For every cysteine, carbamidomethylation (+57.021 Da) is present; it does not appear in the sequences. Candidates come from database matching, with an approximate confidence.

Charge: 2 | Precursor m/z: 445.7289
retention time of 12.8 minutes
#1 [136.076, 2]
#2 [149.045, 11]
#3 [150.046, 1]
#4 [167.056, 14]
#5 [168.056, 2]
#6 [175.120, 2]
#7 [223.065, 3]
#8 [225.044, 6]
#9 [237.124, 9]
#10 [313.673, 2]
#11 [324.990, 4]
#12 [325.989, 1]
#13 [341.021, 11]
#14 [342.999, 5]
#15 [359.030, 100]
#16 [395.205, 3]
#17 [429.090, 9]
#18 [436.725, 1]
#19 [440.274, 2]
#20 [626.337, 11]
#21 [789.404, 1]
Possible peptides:
  TYGEHKR (confident)
Modified residues: none | Molecular formula: C38H59N13O12 | Theoretical neutral mass: 889.4406 Da | Mass error: +3.0 ppm | Matched intensity: 17% | From protein: N-acetylneuraminate-9-phosphate synthase (NANS, Q9NR45) | Taxon: Homo sapiens | Measured neutral mass: 889.443 Da | Stretches of unproven order: G3-E4, H5-K6
Peak labels: [(136.076, "imm. Y"), (175.120, "y1"), (237.124, "a2"), (313.673, "y5²⁺"), (395.205, "y6²⁺"), (436.725, "precursor-H2O²⁺"), (440.274, "y3"), (626.337, "y5"), (789.404, "y6")]

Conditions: Derived from Homo sapiens. The sample was digested using trypsin. Instrument: Orbitrap Eclipse (fragmentation by HCD).